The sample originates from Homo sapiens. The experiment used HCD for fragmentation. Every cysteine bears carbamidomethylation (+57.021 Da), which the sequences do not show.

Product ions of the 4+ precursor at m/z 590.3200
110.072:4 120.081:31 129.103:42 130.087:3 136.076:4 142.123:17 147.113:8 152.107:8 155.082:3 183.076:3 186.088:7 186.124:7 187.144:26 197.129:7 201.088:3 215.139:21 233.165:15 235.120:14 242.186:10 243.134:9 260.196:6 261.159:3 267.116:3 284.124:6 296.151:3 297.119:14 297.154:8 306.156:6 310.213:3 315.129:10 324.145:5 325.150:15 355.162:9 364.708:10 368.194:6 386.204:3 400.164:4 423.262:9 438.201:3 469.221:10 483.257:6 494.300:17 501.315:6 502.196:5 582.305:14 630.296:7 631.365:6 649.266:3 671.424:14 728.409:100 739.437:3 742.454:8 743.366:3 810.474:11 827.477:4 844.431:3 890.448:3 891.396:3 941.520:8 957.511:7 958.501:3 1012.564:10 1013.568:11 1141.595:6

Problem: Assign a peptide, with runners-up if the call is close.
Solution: LTLKPGEAM[+15.9949]FLEANVPHAYLK
Confidence in the match: 99%

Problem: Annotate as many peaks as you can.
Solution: imm. H (110.072); imm. F (120.081); y1-H2O (129.103); y1-NH3 (130.087); imm. Y (136.076); y1 (147.113); internal-PG (155.082); internal-EA-H2O (183.076); internal-AN (186.088); a2 (187.144); b2-H2O (197.129); internal-EA (201.088); b2 (215.139); internal-FL-CO (233.165); internal-PH (235.120); y2-H2O (242.186); internal-LE (243.134); y2 (260.196); internal-FL (261.159); internal-PGE (284.124); internal-EAN-H2O (297.119); internal-PHA (306.156); b3-H2O (310.213); internal-EAN (315.129); internal-PGEA (355.162); y6++ (364.708); y3 (423.262); internal-PHAY (469.221); y4 (494.300); internal-PGEAM[+15.9949] (502.196); internal-PHAYL (582.305); y5 (631.365); internal-PGEAM[+15.9949]F (649.266); y6 (728.409); b7 (739.437); b8 (810.474); y7 (827.477); y8 (941.520); b9 (957.511); y9 (1012.564); y9 13C (1013.568); y10 (1141.595)

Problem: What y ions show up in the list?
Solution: y1, y2, y3, y4, y5, y6, y7, y8, y9 and y10.

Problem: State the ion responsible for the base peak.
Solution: The peak at m/z 728.409 is assigned to y6, which represents the last 6 residues (PHAYLK), charge 1+.